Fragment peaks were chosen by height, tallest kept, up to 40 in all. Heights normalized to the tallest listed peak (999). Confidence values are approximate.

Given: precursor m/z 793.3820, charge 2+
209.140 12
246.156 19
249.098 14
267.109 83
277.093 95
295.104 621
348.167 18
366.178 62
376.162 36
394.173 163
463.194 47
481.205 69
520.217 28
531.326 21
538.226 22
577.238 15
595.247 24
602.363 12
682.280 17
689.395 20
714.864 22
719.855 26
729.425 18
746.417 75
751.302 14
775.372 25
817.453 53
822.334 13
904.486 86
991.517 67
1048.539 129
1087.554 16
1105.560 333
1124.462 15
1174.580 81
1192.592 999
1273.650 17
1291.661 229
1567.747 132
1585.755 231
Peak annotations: 246.16 [y(2) +AR]; 531.33 [y(5) +SVV]; 602.36 [y(6) +A]; 689.40 [y(7) +S]; 746.42 [y(8) +G]; 817.45 [y(9) +A]; 904.49 [y(10) +S]; 991.52 [y(11) +S]; 1048.54 [y(12) +G]; 1105.56 [y(13) +G]; 1192.59 [y(14) +S]; 1291.66 [y(15) +V]; 714.86 [y(16)²⁺ +H]; 295.10 [b(2) +(+27.99)-EH]; 394.17 [b(3) +V]; 481.21 [b(4) +S]; 538.23 [b(5) +G]; 595.25 [b(6) +G]; 682.28 [b(7) +S]; 1087.55 [y(13)-H2O]; 1174.58 [y(14)-H2O]; 1273.65 [y(15)-H2O]; 277.09 [b(2)-H2O]; 376.16 [b(3)-H2O]; 463.19 [b(4)-H2O]; 520.22 [b(5)-H2O]; 577.24 [b(6)-H2O]; 751.30 [b(8)-H2O]; 822.33 [b(9)-H2O]; 1124.46 [b(13)-H2O]; 267.11 [a(2)]; 366.18 [a(3)]; 1585.76 [p]
Likeliest peptide: (+27.99)-EHVSGGSSAGSASVVAR [0.90]
PTMs: formylation on the N-terminus | Chemical formula: C63H104N22O26 | Calculated mass: 1584.7492 Da | Precursor mass error: +0.1 ppm | Share of listed intensity explained: 94% | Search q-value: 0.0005 | Protein: Urea amidolyase (DUR1,2, P32528) | Position in protein: 155-171 | Taxon: Saccharomyces cerevisiae

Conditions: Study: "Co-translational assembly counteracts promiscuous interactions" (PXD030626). Sampled organism(s): Saccharomyces cerevisiae. Sample conditions: material: affinity pull-down eluate. Proteolytic enzyme: trypsin. The mass spectrometer used for acquisition was Orbitrap Fusion Lumos. The peak lists were processed by MaxQuant, which moves fragments of known charge to their 1+ m/z.